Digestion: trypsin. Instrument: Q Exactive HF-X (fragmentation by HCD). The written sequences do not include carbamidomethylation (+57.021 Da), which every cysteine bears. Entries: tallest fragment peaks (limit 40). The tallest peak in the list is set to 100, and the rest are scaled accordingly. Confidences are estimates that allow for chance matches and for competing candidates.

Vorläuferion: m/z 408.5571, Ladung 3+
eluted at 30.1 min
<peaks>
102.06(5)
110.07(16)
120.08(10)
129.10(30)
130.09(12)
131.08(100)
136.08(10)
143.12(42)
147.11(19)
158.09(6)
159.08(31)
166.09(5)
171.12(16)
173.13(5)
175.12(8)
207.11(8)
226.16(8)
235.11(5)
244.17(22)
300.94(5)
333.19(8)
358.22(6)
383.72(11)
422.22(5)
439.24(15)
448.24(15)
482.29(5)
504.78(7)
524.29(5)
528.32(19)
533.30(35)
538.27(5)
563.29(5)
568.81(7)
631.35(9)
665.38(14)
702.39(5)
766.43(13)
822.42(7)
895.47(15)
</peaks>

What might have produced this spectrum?
SAGIETHGLNPK (99%)

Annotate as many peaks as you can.
102.06 = immonium E | 110.07 = immonium H | 129.10 = y1-18 | 130.09 = y1-17 | 131.08 = a2 | 143.12 = int(GI-28) | 147.11 = y1 | 159.08 = b2 | 171.12 = int(GI) | 226.16 = y2-18 | 244.17 = y2 | 333.19 = y6^2+ | 358.22 = y3 | 383.72 = y7^2+ | 422.22 = int(HGLN) | 439.24 = y8-18^2+ | 448.24 = y8^2+ | 504.78 = y9^2+ | 524.29 = y10-18^2+ | 528.32 = y5 | 533.30 = y10^2+ | 568.81 = y11^2+ | 665.38 = y6 | 766.43 = y7 | 895.47 = y8

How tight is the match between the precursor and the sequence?
The m/z calculates to 408.5508, so the error is +15.4 ppm.

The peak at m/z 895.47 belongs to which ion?
That peak, m/z 895.47, is y8: the last 8 residues (ETHGLNPK), charge 1+.

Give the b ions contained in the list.
b2.